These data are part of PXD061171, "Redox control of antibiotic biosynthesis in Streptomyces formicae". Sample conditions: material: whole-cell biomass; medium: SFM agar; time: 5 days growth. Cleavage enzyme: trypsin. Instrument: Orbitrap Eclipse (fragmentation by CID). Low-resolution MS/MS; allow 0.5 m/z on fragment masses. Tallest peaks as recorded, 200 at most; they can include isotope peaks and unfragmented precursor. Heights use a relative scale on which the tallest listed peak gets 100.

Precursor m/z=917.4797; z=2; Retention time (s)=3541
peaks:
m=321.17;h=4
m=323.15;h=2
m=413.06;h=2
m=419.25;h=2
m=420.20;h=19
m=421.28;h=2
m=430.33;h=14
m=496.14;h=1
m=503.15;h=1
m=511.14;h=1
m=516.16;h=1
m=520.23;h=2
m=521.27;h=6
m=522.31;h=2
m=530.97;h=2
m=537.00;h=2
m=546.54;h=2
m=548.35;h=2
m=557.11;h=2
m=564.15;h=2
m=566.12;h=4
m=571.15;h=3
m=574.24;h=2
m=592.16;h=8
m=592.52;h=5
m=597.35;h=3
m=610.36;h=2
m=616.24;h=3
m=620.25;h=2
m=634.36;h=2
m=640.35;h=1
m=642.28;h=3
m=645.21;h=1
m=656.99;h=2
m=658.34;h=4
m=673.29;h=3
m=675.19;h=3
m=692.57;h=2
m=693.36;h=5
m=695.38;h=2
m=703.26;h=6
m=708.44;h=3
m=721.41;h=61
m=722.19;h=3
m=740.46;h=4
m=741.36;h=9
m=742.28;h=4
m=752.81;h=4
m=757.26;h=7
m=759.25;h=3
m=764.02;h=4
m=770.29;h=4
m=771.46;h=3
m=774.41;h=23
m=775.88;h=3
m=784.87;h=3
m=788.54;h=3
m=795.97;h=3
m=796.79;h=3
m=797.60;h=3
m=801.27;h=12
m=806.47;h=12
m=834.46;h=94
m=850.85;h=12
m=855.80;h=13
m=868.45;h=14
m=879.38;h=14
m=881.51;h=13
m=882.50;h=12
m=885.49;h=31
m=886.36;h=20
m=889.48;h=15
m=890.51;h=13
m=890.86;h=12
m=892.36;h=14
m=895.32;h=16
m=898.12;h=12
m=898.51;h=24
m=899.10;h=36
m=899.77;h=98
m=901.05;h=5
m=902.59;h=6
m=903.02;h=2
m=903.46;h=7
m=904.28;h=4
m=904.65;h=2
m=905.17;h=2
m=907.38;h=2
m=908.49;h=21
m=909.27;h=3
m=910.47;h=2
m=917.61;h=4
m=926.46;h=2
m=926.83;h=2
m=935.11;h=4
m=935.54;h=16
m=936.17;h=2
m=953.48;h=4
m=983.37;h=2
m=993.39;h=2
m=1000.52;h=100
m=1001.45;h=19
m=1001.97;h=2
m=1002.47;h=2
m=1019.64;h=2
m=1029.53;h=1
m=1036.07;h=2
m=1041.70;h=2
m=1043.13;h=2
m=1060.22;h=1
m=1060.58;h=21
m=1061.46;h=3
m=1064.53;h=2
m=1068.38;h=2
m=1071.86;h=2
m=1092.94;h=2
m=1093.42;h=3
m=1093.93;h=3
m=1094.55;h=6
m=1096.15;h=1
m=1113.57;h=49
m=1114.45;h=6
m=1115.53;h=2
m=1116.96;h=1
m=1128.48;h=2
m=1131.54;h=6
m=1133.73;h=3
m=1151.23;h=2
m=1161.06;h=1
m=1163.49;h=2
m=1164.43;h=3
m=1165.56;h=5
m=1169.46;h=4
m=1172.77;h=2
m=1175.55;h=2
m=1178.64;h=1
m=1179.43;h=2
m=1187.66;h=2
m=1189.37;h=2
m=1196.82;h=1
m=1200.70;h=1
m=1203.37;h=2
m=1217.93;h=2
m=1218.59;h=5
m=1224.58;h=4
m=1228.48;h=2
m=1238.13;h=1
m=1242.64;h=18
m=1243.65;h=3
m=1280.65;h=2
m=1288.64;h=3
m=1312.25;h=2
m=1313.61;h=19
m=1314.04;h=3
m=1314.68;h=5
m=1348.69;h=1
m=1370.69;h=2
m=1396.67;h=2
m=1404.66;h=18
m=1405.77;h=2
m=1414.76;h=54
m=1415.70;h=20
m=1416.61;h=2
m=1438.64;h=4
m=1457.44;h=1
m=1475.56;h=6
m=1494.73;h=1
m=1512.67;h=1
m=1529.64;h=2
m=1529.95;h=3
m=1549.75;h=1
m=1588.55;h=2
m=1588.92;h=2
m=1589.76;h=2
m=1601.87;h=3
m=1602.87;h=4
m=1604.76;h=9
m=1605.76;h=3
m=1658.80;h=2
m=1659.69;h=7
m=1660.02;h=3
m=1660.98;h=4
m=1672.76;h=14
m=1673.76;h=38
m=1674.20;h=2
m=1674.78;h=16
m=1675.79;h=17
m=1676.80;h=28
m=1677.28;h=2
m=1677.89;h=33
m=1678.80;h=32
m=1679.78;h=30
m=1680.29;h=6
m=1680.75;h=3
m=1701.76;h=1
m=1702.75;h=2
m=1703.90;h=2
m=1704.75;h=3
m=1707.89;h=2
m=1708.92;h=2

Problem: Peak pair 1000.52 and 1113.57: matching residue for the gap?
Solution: The step is 113.05; leucine or isoleucine (L/I) has residue mass 113.08 and matches it.

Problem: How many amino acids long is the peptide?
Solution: Peptide length = 15 residues.

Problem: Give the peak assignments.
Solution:
- 430.33: y4
- 774.41: y8
- 1000.52: y10 +PE
- 1113.57: y11 +L
- 1242.64: y12 +E
- 1313.61: y13 +A
- 1414.76: y14 +T
- 420.20: b1 +[TMTpro]-D
- 521.27: b2 +T
- 721.41: b4 +AE
- 834.46: b5 +L
- 1060.58: b7 +PE
- 1131.54: b8 +A
- 1218.59: b9 +S
- 1404.66: b11 +GE
- 1588.92: b13 +AI
- 1224.58: y12-18
- 1396.67: y14-18
- 693.36: a4
- 806.47: a5
- 908.49: prec-18^2
- 421.28: b1 iso1
- 522.31: b2 iso1
- 1001.45: y10 iso1
- 1061.46: b7 iso1
- 1114.45: y11 iso1
- 1243.65: y12 iso1
- 1405.77: b11 iso1
- 1415.70: y14 iso1
- 1589.76: b13 iso1

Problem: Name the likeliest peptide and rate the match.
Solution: [TMTpro]-DTAELPEASGEAIAR
Conf.: 0.99
Lower-ranked matches: -

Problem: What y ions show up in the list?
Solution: y4, y8, y10, y11, y12, y13 and y14.

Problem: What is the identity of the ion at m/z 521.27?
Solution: The ion b2 accounts for m/z 521.27: the first 2 residues (DT), charge 1+.